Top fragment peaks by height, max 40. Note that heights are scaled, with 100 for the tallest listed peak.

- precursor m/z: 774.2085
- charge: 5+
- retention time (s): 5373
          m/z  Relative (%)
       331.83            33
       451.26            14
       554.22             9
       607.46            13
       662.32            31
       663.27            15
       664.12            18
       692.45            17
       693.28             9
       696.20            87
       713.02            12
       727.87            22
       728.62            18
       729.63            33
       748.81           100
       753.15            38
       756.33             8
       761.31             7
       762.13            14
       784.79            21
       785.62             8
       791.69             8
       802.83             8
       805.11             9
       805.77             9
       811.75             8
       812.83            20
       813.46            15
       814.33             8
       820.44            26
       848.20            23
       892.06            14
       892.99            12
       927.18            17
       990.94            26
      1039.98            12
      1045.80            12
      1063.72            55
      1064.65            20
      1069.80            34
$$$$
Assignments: [(331.83, "y3^2"), (451.26, "y1"), (662.32, "y3"), (663.27, "y3+i"), (696.20, "y17^3"), (729.63, "y18^3"), (748.81, "y19^3"), (761.31, "b5-18"), (892.06, "b16^2")]
Top hit: [TMTpro]-FGQAATM[Oxidation]EGIGAIGGTPPAFNRPAPGAEFAPNK[TMTpro] (0.90)
Formula: C161[13C]14H270N42[15N]4O50S | Precursor error: -0.2 ppm | Share of listed intensity explained: 39% | Backbone bonds with an ion: 5 of 32 | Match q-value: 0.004 | Organism: Mus musculus | Precursor neutral mass: 3866.006 Da | Order taken from the database: F1-G14, P17-A30, P31-N32

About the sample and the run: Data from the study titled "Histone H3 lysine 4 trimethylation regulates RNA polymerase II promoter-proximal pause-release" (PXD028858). Sample: Mus musculus. Experimental condition: strain: E14 embryonic stem cells, DPY30-mAID; material: cells; extract: immunoprecipitate; mixed conditions: vehicle (DMSO) 0 h and auxin 8 h; anti-RNA polymerase II and IgG control pull-downs. The enzyme used for digestion was trypsin. Recorded with CID fragmentation (instrument: Orbitrap Fusion Lumos). Fragment m/z values are accurate only to about 0.5.